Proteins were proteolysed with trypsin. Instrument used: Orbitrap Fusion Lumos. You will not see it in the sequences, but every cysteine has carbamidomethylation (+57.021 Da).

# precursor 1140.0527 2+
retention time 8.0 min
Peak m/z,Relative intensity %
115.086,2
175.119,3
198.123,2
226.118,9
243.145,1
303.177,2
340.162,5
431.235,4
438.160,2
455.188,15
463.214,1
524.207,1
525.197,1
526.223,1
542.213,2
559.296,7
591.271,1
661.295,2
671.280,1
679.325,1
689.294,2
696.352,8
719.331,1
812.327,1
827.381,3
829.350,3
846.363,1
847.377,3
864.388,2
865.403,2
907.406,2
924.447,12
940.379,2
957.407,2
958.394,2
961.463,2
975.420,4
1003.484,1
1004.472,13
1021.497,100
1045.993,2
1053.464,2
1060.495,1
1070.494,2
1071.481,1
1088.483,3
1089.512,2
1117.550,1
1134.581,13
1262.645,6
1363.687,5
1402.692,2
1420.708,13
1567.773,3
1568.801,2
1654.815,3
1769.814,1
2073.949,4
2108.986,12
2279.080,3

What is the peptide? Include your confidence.
VAPQNDSFGTQLPPMHQQQR
How sure: confident
Other possibilities: none

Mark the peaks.
175.119 is y1, 198.123 is PQ-CO internal, 226.118 is PQ internal, 303.177 is y2, 340.162 is PQN internal, 431.235 is y3, 455.188 is PQND internal, 463.214 is PPMH internal, 559.296 is y4, 591.271 is PPMHQ internal, 679.325 is y5-NH3, 696.352 is y5, 719.331 is PPMHQQ internal, 924.447 is y7, 1004.472 is y8-NH3, 1021.497 is y8, 1045.993 is y18-H2O++, 1117.550 is y9-NH3, 1134.581 is y9, 1262.645 is y10, 1363.687 is y11, 1402.692 is y12-H2O, 1420.708 is y12, 1567.773 is y13, 1654.815 is y14, 2108.986 is y18, 2279.080 is precursor

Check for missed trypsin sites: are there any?
No missed sites.

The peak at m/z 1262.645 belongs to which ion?
That's y10 at m/z 1262.645, in other words the last 10 residues (QLPPMHQQQR), charge 1+.

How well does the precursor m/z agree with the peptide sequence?
m/z (calc) = 1140.0529; error = -0.2 ppm.